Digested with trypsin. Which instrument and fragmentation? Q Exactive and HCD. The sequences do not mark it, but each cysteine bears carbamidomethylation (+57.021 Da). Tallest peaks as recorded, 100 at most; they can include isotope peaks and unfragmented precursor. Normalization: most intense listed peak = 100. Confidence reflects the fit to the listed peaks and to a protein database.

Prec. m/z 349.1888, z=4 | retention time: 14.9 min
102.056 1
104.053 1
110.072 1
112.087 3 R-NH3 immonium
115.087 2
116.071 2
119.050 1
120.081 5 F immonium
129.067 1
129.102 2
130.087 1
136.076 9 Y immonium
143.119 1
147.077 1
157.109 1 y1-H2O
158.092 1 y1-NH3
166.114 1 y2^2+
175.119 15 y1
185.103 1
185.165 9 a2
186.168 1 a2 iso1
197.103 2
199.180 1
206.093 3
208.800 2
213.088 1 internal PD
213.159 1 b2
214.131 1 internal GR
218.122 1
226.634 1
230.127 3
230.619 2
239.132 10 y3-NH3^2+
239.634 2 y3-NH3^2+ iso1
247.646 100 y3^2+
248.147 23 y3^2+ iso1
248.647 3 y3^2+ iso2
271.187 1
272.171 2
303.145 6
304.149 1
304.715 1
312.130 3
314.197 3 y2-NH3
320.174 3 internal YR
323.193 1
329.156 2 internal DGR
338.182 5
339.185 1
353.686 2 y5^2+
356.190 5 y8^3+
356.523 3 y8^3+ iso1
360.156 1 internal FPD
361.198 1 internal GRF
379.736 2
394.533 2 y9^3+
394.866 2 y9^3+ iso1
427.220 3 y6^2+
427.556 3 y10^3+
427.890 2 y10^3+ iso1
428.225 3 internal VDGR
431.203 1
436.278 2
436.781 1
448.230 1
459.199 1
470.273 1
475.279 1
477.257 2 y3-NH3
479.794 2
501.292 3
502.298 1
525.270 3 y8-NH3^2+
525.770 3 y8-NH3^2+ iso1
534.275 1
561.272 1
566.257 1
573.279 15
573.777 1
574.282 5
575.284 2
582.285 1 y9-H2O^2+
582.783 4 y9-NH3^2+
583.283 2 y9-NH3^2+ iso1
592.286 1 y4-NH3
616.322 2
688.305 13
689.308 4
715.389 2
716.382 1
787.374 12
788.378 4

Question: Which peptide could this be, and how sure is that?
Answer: LVDGRFPDYRR [very high]

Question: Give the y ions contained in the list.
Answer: y1, y2, y3, y5, y6, y8, y9 and y10.

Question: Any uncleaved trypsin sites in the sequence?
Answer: Number missed: 2, directly after R5 and R10.